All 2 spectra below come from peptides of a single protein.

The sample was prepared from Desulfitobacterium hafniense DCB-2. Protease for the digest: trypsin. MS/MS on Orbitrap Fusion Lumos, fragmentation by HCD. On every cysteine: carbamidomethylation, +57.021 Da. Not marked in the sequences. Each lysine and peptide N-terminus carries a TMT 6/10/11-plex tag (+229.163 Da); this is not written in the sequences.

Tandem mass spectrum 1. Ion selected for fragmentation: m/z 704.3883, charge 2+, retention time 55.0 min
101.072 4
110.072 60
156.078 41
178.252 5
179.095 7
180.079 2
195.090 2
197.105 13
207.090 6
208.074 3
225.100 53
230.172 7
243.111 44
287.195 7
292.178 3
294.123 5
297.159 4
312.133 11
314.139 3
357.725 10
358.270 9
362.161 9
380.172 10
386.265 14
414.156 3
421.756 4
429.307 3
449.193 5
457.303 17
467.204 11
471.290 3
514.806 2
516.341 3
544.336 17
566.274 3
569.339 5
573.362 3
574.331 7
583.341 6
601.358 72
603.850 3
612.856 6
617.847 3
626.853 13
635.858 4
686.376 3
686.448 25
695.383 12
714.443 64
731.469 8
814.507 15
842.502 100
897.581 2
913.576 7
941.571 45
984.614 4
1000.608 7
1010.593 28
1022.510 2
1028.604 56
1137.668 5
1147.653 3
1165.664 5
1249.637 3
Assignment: GVASGIQVSHSH [firm, 99%]
Identified fragments: imm(Q) (101.072), imm(H) (110.072), y1 (156.078), y2-H2O (225.100), tag ion (230.172), y2 (243.111), b1 (287.195), internal SHS-H2O (294.123), internal SHS (312.133), a2 (358.270), y3-H2O (362.161), y3 (380.172), b2 (386.265), a3 (429.307), y4-H2O (449.193), b3 (457.303), y4 (467.204), a4 (516.341), b4 (544.336), y5 (566.274), a5 (573.362), b10-H2O++ (574.331), b10++ (583.341), b5 (601.358), b11-H2O++ (617.847), b11++ (626.853), a6 (686.448), prec-H2O++ (695.383), b6 (714.443), a7 (814.507), b7 (842.502), a8 (913.576), b8 (941.571), a9 (1000.608), b9-H2O (1010.593), y10 (1022.510), b9 (1028.604), a10 (1137.668), b10-H2O (1147.653), b10 (1165.664)

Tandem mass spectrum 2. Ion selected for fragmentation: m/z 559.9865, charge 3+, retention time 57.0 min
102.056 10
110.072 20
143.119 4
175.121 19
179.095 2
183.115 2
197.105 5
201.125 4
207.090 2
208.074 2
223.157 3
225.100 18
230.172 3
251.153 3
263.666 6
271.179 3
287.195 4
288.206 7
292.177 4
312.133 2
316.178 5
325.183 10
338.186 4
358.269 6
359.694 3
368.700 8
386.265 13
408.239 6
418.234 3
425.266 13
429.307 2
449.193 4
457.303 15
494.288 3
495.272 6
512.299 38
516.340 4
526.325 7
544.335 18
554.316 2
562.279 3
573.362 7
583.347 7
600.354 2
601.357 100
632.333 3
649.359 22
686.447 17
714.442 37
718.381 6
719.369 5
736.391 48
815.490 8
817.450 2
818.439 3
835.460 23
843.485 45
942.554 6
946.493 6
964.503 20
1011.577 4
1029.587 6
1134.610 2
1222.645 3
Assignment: GVASGIQ[Deamidated]VSHSHIR [firm, 99%]
Identified fragments: imm(H) (110.072), y1 (175.121), internal SH-CO (197.105), internal SH-H2O (207.090), internal HI-CO (223.157), internal SH (225.100), tag ion (230.172), internal HI (251.153), y2-NH3 (271.179), b1 (287.195), y2 (288.206), internal SHS (312.133), y5-H2O++ (316.178), y5++ (325.183), internal SHI (338.186), a2 (358.269), y6-H2O++ (359.694), y6++ (368.700), b2 (386.265), y3-NH3 (408.239), y7++ (418.234), y3 (425.266), a3 (429.307), internal SHSH (449.193), b3 (457.303), y4-H2O (494.288), y4-NH3 (495.272), y4 (512.299), a4 (516.340), b4-H2O (526.325), b4 (544.335), a5 (573.362), b5-H2O (583.347), b5 (601.357), y5-NH3 (632.333), y5 (649.359), a6 (686.447), b6 (714.442), y6-H2O (718.381), y6-NH3 (719.369), y6 (736.391), a7 (815.490), y7-H2O (817.450), y7-NH3 (818.439), y7 (835.460), b7 (843.485), b8 (942.554), y8-H2O (946.493), y8 (964.503), b9-H2O (1011.577), b9 (1029.587), y10 (1134.610)

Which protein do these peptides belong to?
Large ribosomal subunit protein bL28 (rpmB, B8FS67).

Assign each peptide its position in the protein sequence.
GVASGIQVSHSH (11-22), GVASGIQVSHSHIR (11-24).

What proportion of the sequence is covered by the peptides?
covered=14; length=63 residues; coverage=22%